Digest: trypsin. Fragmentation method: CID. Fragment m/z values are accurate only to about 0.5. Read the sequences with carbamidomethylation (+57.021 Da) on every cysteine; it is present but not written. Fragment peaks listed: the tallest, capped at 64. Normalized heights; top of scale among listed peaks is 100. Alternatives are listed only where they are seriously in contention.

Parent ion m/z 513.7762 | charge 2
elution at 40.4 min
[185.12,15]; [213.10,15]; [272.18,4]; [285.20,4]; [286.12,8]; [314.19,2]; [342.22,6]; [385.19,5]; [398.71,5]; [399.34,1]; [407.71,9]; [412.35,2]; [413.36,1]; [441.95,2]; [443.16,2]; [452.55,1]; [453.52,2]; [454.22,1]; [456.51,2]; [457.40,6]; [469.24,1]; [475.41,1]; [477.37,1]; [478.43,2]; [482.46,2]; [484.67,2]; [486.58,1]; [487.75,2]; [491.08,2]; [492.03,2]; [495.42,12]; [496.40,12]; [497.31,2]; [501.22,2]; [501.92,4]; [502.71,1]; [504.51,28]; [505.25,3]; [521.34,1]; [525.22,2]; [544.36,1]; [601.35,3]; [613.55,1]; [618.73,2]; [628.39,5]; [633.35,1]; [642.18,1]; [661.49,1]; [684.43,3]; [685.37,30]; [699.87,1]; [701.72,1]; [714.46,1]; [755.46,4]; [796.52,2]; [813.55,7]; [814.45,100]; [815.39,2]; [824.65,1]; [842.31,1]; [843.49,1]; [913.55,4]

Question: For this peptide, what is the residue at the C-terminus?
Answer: R = arginine.

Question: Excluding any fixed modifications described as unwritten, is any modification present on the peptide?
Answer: Yes, as follows: a heavy SILAC label on R9.

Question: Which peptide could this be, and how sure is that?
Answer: IVEGDQLSR[Label:13C(6)15N(4)] 99%

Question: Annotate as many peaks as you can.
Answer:
y1	185.12
y2	272.18
y3	385.19
y5	628.39
y6	685.37
y7	814.45
y7²⁺	407.71
y8	913.55
y8²⁺	457.40
b2	213.10
b3	342.22
b7	755.46
y7-H2O	796.52
y7-H2O²⁺	398.71
b5-H2O or y4-NH3	496.40
p-H2O²⁺	504.51
y7 13C	815.39

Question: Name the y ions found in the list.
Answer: y1, y2, y3, y5, y6, y7 and y8.

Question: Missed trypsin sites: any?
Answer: Zero missed sites.